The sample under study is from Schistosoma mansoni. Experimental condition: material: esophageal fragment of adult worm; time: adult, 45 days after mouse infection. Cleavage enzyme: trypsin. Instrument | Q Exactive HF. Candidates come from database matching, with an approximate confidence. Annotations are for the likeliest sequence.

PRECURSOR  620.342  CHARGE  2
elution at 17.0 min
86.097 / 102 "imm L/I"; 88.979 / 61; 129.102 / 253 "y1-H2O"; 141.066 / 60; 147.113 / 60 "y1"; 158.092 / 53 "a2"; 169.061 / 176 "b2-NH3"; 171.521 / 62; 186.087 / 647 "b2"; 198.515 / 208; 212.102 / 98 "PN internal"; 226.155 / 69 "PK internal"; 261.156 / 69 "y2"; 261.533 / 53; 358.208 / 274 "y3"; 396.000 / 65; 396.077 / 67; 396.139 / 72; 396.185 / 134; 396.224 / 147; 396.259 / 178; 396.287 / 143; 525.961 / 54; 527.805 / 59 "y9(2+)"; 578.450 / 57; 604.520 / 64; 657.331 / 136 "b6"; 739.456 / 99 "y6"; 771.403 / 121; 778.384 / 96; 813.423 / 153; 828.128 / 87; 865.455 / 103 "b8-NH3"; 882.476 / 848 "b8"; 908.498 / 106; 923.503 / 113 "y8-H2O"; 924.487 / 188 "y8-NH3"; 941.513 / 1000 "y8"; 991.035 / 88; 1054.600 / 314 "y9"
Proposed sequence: ANISDRPKPNK (firm, 99%)
Chemical formula: C52H90N18O17
Monoisotopic mass: 1238.6731 Da
Bond coverage: 7 of 10
Order taken from the database: A1-N2, S4-D5, P7-K8